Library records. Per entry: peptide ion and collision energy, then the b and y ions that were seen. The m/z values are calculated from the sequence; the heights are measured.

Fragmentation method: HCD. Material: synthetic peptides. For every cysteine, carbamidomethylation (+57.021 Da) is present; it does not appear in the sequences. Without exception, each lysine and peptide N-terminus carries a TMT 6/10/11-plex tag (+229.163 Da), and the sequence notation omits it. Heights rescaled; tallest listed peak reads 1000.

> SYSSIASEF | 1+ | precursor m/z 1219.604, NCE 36
[
317.202; 380 (b1)
480.266; 310 (b2)
567.298; 490 (b3)
654.330; 1000 (b4)
767.414; 350 (b5)
838.451; 300 (b6)
925.483; 150 (b7)
1054.525; 40 (b8)
]

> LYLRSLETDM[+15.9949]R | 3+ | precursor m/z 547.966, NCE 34
[
175.119; 30 (y1)
322.154; 210 (y2)
343.254; 20 (b1)
388.255; 40 (b4++)
506.318; 30 (b2)
538.229; 10 (y4)
552.834; 40 (b7++)
603.358; 10 (b8++)
619.402; 20 (b3)
660.872; 1000 (b9++)
667.272; 20 (y5)
734.389; 10 (b10++)
]

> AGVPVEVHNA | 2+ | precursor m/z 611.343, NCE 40
[
204.098; 50 (y2)
301.207; 70 (b1)
341.157; 150 (y3)
358.229; 240 (b2)
440.225; 20 (y4)
457.297; 1000 (b3)
509.798; 20 (b8++)
554.350; 40 (b4)
653.418; 250 (b5)
782.461; 610 (b6)
881.529; 160 (b7)
]

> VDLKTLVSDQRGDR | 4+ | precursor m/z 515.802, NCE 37
[
175.119; 120 (y1)
316.167; 1000 (y5++)
329.239; 20 (b1)
347.167; 30 (y3)
444.266; 80 (b2)
457.807; 50 (b4++)
508.331; 70 (b5++)
539.648; 70 (y12+++)
564.873; 90 (b6++)
577.990; 10 (y13+++)
614.407; 40 (b7++)
629.363; 80 (b13+++)
657.924; 20 (b8++)
715.437; 520 (b9++)
]

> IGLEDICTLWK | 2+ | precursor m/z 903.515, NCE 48
[
343.254; 500 (b1)
376.276; 520 (y1)
400.276; 670 (b2)
513.360; 280 (b3)
562.355; 290 (y2)
642.402; 280 (b4)
675.439; 80 (y3)
757.429; 1000 (b5)
776.487; 50 (y4)
870.513; 100 (b6)
936.517; 30 (y5)
1030.544; 80 (b7)
1131.592; 30 (b8)
]

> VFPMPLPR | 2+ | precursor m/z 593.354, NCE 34
[
175.119; 210 (y1)
272.172; 230 (y2)
329.239; 1000 (b1)
385.256; 10 (y3)
429.239; 30 (y7++)
476.307; 690 (b2)
482.309; 140 (y4)
573.360; 40 (b3)
613.349; 40 (y5)
704.400; 450 (b4)
710.402; 550 (y6)
801.453; 20 (b5)
857.470; 540 (y7)
914.537; 310 (b6)
1011.590; 20 (b7)
]

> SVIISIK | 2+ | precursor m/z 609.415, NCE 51
[
317.202; 1000 (b1)
376.276; 280 (y1)
416.271; 890 (b2)
489.360; 90 (y2)
529.355; 490 (b3)
576.392; 150 (y3)
642.439; 120 (b4)
689.476; 40 (y4)
729.471; 60 (b5)
]

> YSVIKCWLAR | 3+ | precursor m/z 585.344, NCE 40
[
175.119; 1000 (y1)
246.156; 140 (y2)
359.240; 80 (y3)
393.234; 270 (b1)
480.266; 270 (b2)
525.342; 580 (b5++)
531.808; 30 (y6++)
545.319; 110 (y4)
579.334; 420 (b3)
588.350; 110 (y7++)
605.357; 660 (b6++)
637.884; 70 (y8++)
681.400; 320 (y9++)
692.418; 220 (b4)
698.397; 320 (b7++)
705.350; 170 (y5)
754.939; 240 (b8++)
790.457; 220 (b9++)
1062.608; 90 (y6)
1175.692; 70 (y7)
1274.760; 30 (y8)
1361.792; 40 (y9)
]

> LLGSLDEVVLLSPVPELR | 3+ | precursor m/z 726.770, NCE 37
[
175.119; 200 (y1)
288.203; 160 (y2)
343.254; 140 (b1)
456.338; 80 (b2)
513.360; 70 (b3)
514.298; 220 (y4)
600.392; 200 (b4)
710.420; 620 (y6)
713.476; 150 (b5)
797.452; 670 (y7)
828.503; 320 (b6)
910.536; 330 (y8)
957.545; 1000 (b7)
1023.620; 150 (y9)
1056.614; 490 (b8)
1122.688; 90 (y10)
1155.682; 180 (b9)
]